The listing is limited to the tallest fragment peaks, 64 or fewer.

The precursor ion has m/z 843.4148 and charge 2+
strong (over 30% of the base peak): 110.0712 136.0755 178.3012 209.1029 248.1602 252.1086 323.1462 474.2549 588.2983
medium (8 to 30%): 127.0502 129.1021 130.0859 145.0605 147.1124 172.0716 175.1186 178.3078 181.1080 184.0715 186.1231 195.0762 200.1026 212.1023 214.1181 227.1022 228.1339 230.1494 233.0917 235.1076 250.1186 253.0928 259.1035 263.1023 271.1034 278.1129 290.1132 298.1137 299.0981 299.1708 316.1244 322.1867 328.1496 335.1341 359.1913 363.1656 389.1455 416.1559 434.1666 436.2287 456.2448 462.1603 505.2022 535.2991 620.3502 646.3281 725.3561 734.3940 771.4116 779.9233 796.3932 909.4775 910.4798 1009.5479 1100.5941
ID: GSGNYAQVIAHNPETK, 99%
Precursor error: -1.1 ppm
Share of listed intensity explained: 51%
Bonds covered: 9 of 15
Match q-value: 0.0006
Protein's organism: Scylla paramamosain
Precursor neutral mass: 1684.815 Da
Peak annotations:
- 474.2549: y4
- 248.1602: y2
- 136.0755: imm Y
- 110.0712: imm H
- 323.1462: AHN internal
- 588.2983: y5
- 129.1021: y1-18
- 145.0605: b2
- 436.2287: IAHN internal
- 184.0715: b3-18
- 322.1867: IAH internal
- 127.0502: b2-18
- 796.3932: y7
- 359.1913: y3-18
- 316.1244: b4
- 328.1496: PET internal
- 298.1137: b4-18
- 299.1708: AQV internal
- 335.1341: GNY internal
- 725.3561: y6
- 259.1035: SGN internal
- 456.2448: y4-18
- 147.1124: y1
- 230.1494: y2-18
- 130.0859: y1-17
- 299.0981: b4-17
- 909.4775: y8
- 363.1656: YAQ internal
- 462.1603: b5-17

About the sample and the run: Species of origin: Scylla paramamosain. Digestion of the proteins employed trypsin. The peptide ions were fragmented by HCD; the mass spectrometer was Orbitrap Fusion Lumos.